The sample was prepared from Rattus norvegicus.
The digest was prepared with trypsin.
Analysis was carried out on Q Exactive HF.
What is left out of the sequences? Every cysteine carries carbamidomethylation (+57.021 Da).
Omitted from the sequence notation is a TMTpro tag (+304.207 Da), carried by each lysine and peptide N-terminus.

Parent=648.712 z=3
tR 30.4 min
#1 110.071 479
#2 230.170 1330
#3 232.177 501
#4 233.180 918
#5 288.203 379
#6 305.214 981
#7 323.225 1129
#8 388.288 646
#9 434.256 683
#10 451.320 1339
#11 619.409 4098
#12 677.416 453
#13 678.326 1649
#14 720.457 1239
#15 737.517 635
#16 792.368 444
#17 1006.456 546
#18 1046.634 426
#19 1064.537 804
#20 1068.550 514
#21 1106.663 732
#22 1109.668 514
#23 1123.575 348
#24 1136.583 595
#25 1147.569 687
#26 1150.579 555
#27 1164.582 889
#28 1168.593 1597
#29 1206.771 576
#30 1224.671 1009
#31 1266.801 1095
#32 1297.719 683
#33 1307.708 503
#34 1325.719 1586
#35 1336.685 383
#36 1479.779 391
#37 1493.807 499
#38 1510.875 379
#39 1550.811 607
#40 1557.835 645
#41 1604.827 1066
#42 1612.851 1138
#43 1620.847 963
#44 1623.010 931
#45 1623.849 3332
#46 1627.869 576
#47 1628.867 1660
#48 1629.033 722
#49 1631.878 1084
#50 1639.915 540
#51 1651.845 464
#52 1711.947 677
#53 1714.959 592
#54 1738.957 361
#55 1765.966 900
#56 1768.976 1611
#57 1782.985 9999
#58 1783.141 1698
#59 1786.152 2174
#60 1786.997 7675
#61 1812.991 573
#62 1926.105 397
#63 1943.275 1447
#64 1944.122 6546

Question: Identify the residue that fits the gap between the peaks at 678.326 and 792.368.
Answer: Taking the difference yields 114.042, in agreement with asparagine (N), residue mass 114.043.

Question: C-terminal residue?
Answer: Lysine (K)

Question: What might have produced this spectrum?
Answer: EEDNKTPAK - 0.99

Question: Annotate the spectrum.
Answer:
305.214 → cleaved tag
434.256 → b1
451.320 → y1
619.409 → y3
678.326 → b3
720.457 → y4
792.368 → b4
1224.671 → b5
1266.801 → y6
1297.719 → a6
1307.708 → b6-H2O
1325.719 → b6
1493.807 → b8
1510.875 → y8
1944.122 → p

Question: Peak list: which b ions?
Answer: b1, b3, b4, b5, b6 and b8.

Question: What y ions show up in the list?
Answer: y1, y3, y4, y6 and y8.

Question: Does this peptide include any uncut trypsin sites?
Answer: 1 left uncut: after K5.

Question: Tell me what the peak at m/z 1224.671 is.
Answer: mz=1224.671; ion=b5; description=the first 5 residues (EEDNK), charge 1+